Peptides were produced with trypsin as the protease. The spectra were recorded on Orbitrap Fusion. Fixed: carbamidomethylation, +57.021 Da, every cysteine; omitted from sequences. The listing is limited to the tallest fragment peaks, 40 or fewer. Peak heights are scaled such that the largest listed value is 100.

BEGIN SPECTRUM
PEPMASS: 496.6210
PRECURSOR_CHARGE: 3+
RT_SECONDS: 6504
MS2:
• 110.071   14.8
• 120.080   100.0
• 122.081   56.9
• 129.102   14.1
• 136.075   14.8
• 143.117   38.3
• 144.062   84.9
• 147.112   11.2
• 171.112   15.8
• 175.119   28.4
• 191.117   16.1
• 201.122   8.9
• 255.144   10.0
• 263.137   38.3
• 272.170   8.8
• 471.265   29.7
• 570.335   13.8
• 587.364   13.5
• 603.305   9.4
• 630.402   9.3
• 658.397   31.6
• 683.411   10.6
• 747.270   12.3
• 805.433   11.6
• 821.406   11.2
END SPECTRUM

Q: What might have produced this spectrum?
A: RVFLAAM[Oxidation]LVAQPR
Confidence: 0.99

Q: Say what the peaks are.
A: b2-NH3^2+ (120.08), int(VA-CO) (143.12), b6 (658.40), y4 (471.27), y1 (175.12), int(VA) (171.11), y5 (570.34), b5 (587.36), b7 (805.43), y6 (683.41), y2-NH3 (255.14), a6 (630.40), y2 (272.17)